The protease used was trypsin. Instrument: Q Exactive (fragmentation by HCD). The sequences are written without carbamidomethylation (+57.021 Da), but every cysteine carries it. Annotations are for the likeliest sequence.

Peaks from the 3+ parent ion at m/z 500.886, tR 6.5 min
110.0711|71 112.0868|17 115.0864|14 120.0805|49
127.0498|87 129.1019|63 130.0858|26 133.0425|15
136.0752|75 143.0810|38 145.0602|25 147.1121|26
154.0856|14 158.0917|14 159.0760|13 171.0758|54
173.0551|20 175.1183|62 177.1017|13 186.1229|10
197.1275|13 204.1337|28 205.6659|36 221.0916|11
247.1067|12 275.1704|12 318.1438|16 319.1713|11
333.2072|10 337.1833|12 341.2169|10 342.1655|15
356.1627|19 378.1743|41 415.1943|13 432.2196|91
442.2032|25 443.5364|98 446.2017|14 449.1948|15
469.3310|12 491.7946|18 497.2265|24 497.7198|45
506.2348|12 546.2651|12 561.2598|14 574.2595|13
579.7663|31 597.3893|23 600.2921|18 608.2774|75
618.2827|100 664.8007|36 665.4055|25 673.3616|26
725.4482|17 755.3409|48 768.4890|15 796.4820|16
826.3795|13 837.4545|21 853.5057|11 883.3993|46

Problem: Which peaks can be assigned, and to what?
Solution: {"y1": 175.1183, "y3": 319.1713, "y4": 432.2196, "y5": 561.2598, "y6": 618.2827, "y7": 755.3409, "y7 2+": 378.1743, "y8": 826.3795, "y9": 883.3993, "y9 2+": 442.2032, "y10 2+": 506.2348, "y11 2+": 579.7663, "y12 2+": 608.2774, "y13 2+": 664.8007, "y13 3+": 443.5364, "b2": 173.0551, "y1-NH3": 158.0917, "y4-NH3": 415.1943, "y10-H2O 2+": 497.2265, "y10-NH3 2+": 497.7198, "a2": 145.0602, "internal-P(+15.99)G-CO": 143.0810, "internal-P(+15.99)G": 171.0758, "internal-P(+15.99)GF": 318.1438, "internal-P(+15.99)GFQ": 446.2017, "internal-P(+15.99)GFQGA": 574.2595, "imm(H)": 110.0711, "imm(R-NH3)": 112.0868, "imm(F)": 120.0805}

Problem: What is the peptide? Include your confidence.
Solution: GDP(+15.99)GFQGAHGEP(+15.99)GSR (good)